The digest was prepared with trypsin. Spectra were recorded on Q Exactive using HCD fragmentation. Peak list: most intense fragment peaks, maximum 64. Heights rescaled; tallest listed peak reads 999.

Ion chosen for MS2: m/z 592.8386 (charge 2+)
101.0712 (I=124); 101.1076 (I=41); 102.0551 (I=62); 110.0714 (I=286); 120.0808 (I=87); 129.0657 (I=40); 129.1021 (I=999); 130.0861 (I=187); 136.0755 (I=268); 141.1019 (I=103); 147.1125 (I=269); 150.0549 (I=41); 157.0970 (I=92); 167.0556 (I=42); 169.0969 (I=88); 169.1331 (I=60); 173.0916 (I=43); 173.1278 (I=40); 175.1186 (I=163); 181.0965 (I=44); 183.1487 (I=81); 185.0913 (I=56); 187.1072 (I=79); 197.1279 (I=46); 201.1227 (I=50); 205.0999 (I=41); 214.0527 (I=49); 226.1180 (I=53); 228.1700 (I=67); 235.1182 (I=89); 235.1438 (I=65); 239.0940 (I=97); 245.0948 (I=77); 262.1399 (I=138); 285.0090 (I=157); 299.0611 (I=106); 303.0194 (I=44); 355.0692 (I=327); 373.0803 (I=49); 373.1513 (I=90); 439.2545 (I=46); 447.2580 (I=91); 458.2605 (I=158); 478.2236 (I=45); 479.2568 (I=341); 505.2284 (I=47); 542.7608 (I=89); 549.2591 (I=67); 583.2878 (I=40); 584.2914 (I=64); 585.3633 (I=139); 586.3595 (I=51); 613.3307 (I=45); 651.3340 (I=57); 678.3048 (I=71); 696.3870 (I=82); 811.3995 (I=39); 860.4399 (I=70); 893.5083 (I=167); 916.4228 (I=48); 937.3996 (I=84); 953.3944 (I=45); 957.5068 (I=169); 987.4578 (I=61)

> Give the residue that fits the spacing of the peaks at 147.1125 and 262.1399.
The separation is 115.0274, consistent with aspartate (D) at residue mass 115.0269.

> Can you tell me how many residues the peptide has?
10 amino acid residues.

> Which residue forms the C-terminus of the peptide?
Lysine, K.

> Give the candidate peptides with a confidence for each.
KVPM[+15.9949]QPLLDK
Estimated confidence: 0.99

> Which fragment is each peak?
129.10 (y1-18), 479.26 (y8^2), 147.11 (y1), 130.09 (y1-17), 957.51 (y8), 893.51 (y8-64), 585.36 (y5), 262.14 (y2), 101.07 (immonium Q), 447.26 (y8-64^2), 373.15 (internal PM[+15.9949]Q), 696.39 (y6-17), 228.17 (b2), 439.25 (internal PLLD), 101.11 (a1), 583.29 (b5-17)